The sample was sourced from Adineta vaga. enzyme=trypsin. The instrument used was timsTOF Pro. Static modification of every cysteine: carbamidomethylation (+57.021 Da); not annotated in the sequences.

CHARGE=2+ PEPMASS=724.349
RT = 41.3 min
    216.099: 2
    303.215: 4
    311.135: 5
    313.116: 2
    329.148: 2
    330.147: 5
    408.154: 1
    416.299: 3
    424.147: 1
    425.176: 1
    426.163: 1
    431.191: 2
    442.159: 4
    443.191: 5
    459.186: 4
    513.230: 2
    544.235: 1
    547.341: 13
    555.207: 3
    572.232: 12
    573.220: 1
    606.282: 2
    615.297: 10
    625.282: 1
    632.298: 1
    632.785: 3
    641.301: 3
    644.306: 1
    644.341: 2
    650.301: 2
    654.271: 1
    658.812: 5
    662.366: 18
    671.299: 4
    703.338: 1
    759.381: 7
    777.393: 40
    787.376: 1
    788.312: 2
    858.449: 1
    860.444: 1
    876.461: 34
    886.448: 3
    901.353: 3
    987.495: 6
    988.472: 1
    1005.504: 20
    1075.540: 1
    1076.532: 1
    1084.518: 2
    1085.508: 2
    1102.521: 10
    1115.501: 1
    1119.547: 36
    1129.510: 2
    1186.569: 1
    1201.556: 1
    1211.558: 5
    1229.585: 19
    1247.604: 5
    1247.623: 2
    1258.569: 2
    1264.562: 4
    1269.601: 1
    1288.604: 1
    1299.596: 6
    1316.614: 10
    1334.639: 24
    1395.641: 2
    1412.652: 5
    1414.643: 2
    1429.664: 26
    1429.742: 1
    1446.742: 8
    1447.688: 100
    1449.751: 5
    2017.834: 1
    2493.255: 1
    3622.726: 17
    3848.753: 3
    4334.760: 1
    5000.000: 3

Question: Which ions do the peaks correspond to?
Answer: 216.099: int SQ, 303.215: y2+, 311.135: b3-H2O+, 329.148: b3+, 416.299: y3+, 425.176: b4-H2O+, 426.163: b4-NH3+, 443.191: b4+, 459.186: int SQNE, 544.235: a5+, 547.341: y4+, 555.207: b5-NH3+, 572.232: b5+, 615.297: y10-H2O++, 654.271: b6-NH3+, 658.812: y11-H2O++, 662.366: y5+, 671.299: b6+, 759.381: y6-H2O+, 777.393: y6+, 858.449: y7-H2O+, 876.461: y7+, 901.353: b8+, 987.495: y8-H2O+, 988.472: y8-NH3+, 1005.504: y8+, 1102.521: y9-NH3+, 1119.547: y9+, 1229.585: y10-H2O+, 1247.604: y10+, 1334.639: y11+, 1447.688: p+

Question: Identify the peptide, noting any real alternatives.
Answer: [Acetyl]-ASQNEVDDMIKR (prob. 99%)

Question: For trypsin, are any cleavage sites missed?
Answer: 1; cleavage was missed after K11.

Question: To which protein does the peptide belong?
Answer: Roadblock/LAMTOR2 domain-containing protein (XAT740_LOCUS33075, A0A815JTR5, Adineta ricciae), residues 2 to 13; the same sequence is also encoded elsewhere (other genes: 2).

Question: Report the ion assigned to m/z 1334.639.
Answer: m/z 1334.639 = y11+; the last 11 residues (SQNEVDDMIKR), charge 1+.